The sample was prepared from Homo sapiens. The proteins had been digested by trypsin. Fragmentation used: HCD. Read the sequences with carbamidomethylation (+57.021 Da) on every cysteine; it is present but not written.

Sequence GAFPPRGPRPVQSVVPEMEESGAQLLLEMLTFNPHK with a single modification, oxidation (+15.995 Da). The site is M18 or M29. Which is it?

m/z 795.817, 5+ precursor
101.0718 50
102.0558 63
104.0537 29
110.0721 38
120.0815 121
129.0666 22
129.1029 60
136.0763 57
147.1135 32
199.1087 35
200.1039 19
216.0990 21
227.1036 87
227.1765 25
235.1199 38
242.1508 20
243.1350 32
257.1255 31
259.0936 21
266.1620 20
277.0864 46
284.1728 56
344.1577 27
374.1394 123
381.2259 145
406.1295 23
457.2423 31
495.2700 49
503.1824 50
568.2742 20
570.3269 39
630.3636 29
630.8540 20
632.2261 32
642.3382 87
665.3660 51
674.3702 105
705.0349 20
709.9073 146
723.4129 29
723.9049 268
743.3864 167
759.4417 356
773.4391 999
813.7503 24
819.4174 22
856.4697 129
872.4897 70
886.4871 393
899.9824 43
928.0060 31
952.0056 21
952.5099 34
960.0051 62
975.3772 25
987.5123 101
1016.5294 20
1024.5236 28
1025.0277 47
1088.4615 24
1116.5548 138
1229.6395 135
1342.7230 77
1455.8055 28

Ion(s) y8 at 987.5123, y9 at 1116.5548 and y10 at 1229.6395: match for M18, no match for M29. The answer is M18, corresponding to GAFPPRGPRPVQSVVPEM(ox)EESGAQLLLEMLTFNPHK.

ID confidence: 0.99
Matched peaks:
- b15^2, 773.4391
- b17^2, 886.4871
- b14^2, 723.9049
- y6, 743.3864
- y3, 381.2259
- y9, 1116.5548
- y10, 1229.6395
- y7, 856.4697
- internal-PEM(ox), 374.1394
- immonium F, 120.0815
- b13^2, 674.3702
- y8, 987.5123
- y5, 642.3382
- internal-PE, 227.1036
- y11, 1342.7230
- immonium E, 102.0558
- b18^2, 960.0051
- y1-H2O, 129.1029
- y2, 284.1728
- b13-H2O^2, 665.3660
- a2, 101.0718
- internal-PEM(ox)E, 503.1824
- y4, 495.2700
- b19^2 M+1, 1025.0277
- internal-EM(ox), 277.0864
- y16^2, 899.9824
- immonium H, 110.0721
- internal-PH, 235.1199
- internal-PE-CO, 199.1087
- internal-LE, 243.1350
- y1, 147.1135
- internal-PEM(ox)EE, 632.2261
- internal-GAQ, 257.1255
- immonium M, 104.0537
- b19^2, 1024.5236
- y12, 1455.8055
- internal-SGAQ, 344.1577
- internal-LL, 227.1765
- internal-EM(ox)E, 406.1295
- b2, 129.0666
- internal-EE, 259.0936
- internal-QS, 216.0990
- b12^2, 630.8540
- internal-QL, 242.1508
- y2-H2O, 266.1620
- internal-AQ, 200.1039